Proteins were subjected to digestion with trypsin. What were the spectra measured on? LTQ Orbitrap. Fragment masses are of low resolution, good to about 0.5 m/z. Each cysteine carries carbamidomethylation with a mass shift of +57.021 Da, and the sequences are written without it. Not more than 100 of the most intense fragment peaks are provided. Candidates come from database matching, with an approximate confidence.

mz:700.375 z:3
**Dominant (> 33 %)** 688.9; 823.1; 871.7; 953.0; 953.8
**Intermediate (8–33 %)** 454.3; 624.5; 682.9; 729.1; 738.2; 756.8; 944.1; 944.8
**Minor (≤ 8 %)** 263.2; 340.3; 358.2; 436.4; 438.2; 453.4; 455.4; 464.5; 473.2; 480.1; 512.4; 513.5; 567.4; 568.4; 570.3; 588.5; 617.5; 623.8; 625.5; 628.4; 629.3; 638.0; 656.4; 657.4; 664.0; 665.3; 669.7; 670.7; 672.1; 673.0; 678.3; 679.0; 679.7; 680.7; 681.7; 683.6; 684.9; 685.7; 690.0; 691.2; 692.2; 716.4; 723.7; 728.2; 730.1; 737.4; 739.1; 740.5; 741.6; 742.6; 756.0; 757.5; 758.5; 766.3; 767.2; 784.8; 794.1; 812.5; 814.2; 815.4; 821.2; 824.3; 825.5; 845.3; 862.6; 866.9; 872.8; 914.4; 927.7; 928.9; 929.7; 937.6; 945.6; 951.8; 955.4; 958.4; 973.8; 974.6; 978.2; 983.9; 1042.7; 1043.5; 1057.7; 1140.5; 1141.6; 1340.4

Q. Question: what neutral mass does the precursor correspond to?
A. 2098.103 Da, which is the difference m/z − 1.00728 multiplied by 3.

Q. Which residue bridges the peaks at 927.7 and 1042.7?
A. Observed difference: 115.0. Matching residue: aspartate (D). Residue mass: 115.0.

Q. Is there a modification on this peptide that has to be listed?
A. Yes, record a heavy SILAC label on R18 and a heavy SILAC label on K19.

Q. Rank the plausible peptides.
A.
1. GHYTEGAELVDSVLDVVR[Label:13C(6)]K[Label:13C(6)] (99%)

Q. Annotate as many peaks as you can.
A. y(17)++ (953.0), y(16)++ (871.7), y(14)++ (756.8), y(17)-H2O++ (944.1), y(15)++ (821.2), y(4)+ (513.5), y(6)+ (741.6), b(3)+ (358.2), y(8)+ (927.7), y(8)+ M+1 (928.9), b(3)-H2O+ (340.3), y(9)+ (1042.7), b(9)+ (958.4), b(8)+ (845.3), y(6)+ M+1 (742.6), y(9)+ M+1 (1043.5)

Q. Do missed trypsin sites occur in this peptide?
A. No site was missed.

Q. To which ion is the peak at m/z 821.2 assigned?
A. m/z 821.2 is y(15)++: the last 15 residues (EGAELVDSVLDVVRK), charge 2+.

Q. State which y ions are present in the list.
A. y4, y6, y8, y9, y14, y15, y16 and y17.